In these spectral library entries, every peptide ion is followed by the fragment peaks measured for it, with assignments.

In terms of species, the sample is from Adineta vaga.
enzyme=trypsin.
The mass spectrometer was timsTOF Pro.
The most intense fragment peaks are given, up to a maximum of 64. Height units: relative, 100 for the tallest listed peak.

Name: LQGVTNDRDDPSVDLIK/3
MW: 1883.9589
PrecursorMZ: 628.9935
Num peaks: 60
208.097 1
225.126 2 b_2-NH3
242.153 1 b_2
260.198 2 y_2
299.170 3 b_3
373.281 2 y_3
398.237 1 b_4
488.310 2 y_4
492.226 2
512.272 1 int. PSVDL
587.379 1 y_5
613.277 2
615.786 1
636.281 2
674.411 2 y_6
692.820 3
700.309 2
717.280 2
737.394 1
747.851 1 b_14-H2O²⁺
748.343 2 b_14-NH3²⁺
771.461 7 y_7
785.340 1
823.360 1
855.339 1
873.376 9
877.447 1 y_16-H2O²⁺
886.488 2 y_8
984.405 4
1001.427 3
1057.459 1
1115.464 5
1157.569 1
1227.547 3
1271.551 7
1357.728 3
1384.636 4
1386.696 6 y_12
1427.676 2
1453.712 1
1469.715 3 y_13-H2O
1487.745 16 y_13
1512.684 3 b_14
1584.864 2
1586.804 7 y_14
1625.815 2 y_15-H2O
1627.838 2
1643.828 100 y_15
1655.903 4
1753.885 10 y_16-H2O
1754.865 25 y_16-NH3
1766.946 5
1771.886 22 y_16
1849.936 4
1867.953 6
1884.979 5 prec
1885.159 2
2338.204 4
4118.578 1
5000.000 3
Assignment confidence: 99%